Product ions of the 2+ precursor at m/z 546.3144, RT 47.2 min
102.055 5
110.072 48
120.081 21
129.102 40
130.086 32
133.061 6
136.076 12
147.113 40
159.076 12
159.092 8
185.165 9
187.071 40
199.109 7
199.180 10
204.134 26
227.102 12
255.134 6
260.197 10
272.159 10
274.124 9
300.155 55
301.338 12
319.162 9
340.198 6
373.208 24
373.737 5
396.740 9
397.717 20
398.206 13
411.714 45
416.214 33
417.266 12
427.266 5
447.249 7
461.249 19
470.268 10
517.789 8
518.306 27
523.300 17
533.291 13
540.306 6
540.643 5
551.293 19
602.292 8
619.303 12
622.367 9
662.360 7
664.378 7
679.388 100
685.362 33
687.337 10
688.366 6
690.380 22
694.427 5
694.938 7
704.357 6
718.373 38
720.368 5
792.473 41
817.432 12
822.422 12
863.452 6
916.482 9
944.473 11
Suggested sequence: DALIGVYGRK
P(correct): 99%
Molecular formula: C49H82N14O14; Matched intensity: 39%; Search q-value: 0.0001; Order taken from the database: D1-A2, Y7-R9
Explained peaks:
102.055 5 n/a
110.072 48 n/a
120.081 21 n/a
129.102 40 y1-H2O
130.086 32 y1-NH3
133.061 6 n/a
136.076 12 immonium Y
147.113 40 y1
159.076 12 a2
159.092 8 n/a
185.165 9 n/a
187.071 40 b2
199.109 7 n/a
199.180 10 n/a
204.134 26 n/a
227.102 12 n/a
255.134 6 n/a
260.197 10 n/a
272.159 10 a3
274.124 9 n/a
300.155 55 b3
301.338 12 n/a
319.162 9 n/a
340.198 6 y6^2+
373.208 24 n/a
373.737 5 n/a
396.740 9 y7^2+
397.717 20 n/a
398.206 13 n/a
411.714 45 n/a
416.214 33 n/a
417.266 12 n/a
427.266 5 n/a
447.249 7 n/a
461.249 19 n/a
470.268 10 n/a
517.789 8 n/a
518.306 27 n/a
523.300 17 y4
533.291 13 n/a
540.306 6 n/a
540.643 5 n/a
551.293 19 n/a
602.292 8 n/a
619.303 12 n/a
622.367 9 y5
662.360 7 y6-NH3
664.378 7 n/a
679.388 100 y6
685.362 33 n/a
687.337 10 n/a
688.366 6 n/a
690.380 22 n/a
694.427 5 n/a
694.938 7 n/a
704.357 6 n/a
718.373 38 n/a
720.368 5 n/a
792.473 41 y7
817.432 12 n/a
822.422 12 n/a
863.452 6 n/a
916.482 9 n/a
944.473 11 n/a

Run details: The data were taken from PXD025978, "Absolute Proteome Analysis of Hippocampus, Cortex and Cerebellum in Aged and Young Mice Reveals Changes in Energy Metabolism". The sample analysed here came from Mus musculus. Sample conditions: strain: C57BL/10J; extract: SDS lysate, MED FASP LysC and trypsin digest. Digestion enzyme: trypsin. Peptides were fragmented with HCD and the spectra were recorded on Q Exactive HF.